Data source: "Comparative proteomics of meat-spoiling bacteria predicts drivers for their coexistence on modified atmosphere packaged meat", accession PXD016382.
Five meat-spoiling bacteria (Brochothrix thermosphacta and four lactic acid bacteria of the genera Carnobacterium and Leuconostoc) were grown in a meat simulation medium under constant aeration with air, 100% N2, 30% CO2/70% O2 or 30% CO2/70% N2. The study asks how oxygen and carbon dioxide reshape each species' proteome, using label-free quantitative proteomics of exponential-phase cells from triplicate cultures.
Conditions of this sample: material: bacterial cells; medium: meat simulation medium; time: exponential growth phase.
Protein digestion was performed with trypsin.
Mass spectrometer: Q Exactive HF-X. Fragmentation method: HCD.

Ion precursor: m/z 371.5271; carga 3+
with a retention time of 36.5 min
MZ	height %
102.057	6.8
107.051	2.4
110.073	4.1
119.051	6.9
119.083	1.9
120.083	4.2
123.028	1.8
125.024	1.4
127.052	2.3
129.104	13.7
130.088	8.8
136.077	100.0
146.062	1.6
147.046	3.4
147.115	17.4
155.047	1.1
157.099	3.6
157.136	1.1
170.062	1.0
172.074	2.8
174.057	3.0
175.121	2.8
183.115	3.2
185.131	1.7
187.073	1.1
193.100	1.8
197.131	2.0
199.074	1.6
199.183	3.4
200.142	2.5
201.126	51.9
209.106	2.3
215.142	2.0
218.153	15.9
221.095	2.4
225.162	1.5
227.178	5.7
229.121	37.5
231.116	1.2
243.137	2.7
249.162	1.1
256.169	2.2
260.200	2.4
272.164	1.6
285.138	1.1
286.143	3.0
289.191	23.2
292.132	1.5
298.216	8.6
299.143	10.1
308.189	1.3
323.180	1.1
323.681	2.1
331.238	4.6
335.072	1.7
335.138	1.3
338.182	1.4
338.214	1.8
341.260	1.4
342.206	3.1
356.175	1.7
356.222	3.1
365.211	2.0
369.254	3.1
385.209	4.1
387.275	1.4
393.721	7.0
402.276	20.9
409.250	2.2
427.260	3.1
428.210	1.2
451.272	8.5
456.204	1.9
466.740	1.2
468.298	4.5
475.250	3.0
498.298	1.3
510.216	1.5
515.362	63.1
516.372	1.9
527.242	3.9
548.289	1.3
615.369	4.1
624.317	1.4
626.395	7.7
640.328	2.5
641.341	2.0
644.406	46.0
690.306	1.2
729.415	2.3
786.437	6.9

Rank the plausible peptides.
YYGNFHALK [0.99]

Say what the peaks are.
110.073 imm H | 120.083 imm F | 129.104 y1-18 | 130.088 y1-17 | 136.077 imm Y | 147.115 y1 | 260.200 y2 | 299.143 a2 | 308.189 y5^2 | 331.238 y3 | 335.138 internal YGN | 356.175 internal FHA | 365.211 y6^2 | 385.209 y7-17^2 | 393.721 y7^2 | 451.272 y4-17 | 456.204 internal GNFH | 466.740 y8-17^2 | 468.298 y4 | 475.250 y8^2 | 615.369 y5 | 729.415 y6 | 786.437 y7

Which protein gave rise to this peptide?
Amino acid ABC transporter ATP-binding protein (KII88_05365, A0AB35FZE2, Leuconostoc gelidum), residues 10 to 18 (not unique: other genes encoding it, 1).

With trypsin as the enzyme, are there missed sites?
Count: 0.

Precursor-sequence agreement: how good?
Using the theoretical m/z of 371.5223, one obtains an error of +12.9 ppm.

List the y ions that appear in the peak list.
y1, y2, y3, y4, y5, y6, y7 and y8.